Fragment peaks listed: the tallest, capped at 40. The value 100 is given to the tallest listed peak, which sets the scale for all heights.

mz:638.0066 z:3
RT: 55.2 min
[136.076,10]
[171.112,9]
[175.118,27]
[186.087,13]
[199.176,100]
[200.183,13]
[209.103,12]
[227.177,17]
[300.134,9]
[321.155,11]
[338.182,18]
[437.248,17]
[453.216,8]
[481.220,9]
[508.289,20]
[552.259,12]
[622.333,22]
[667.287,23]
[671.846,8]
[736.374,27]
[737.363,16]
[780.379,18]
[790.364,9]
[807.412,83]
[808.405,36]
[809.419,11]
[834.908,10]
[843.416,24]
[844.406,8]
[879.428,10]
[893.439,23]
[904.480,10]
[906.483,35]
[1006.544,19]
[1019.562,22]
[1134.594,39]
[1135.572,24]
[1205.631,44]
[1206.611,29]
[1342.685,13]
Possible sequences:
  LIGQGTHADLVANNAVYR: 99%
Modified residues: none | Calculated monoisotopic mass: 1910.9963 Da | Bond coverage: 13 of 17 | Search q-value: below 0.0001 | Species: Streptococcus pneumoniae | Neutral mass: 1910.998 Da | Order not fixed by the main ion series: G3-T6
Ions assigned: 136.076 -> Y immonium, 171.112 -> int. IG, 175.118 -> y1, 186.087 -> int. GQ, 209.103 -> int. HA, 227.177 -> b2, 321.155 -> y2-NH3, 338.182 -> y2, 437.248 -> y3, 508.289 -> y4, 622.333 -> y5, 671.846 -> y12^2+, 736.374 -> y6, 807.412 -> y7, 834.908 -> y16-NH3^2+, 843.416 -> y16^2+, 893.439 -> b9, 906.483 -> y8, 1006.544 -> b10, 1019.562 -> y9, 1134.594 -> y10, 1205.631 -> y11, 1342.685 -> y12

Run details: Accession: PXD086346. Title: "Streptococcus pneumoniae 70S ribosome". The sample was taken from Streptococcus pneumoniae TIGR4. The sample: strain: TIGR4; material: purified 70S ribosome; genotype: wild type; extract: in-gel trypsin digest, three gel slices. Enzyme: trypsin. These spectra were measured on Q Exactive HF.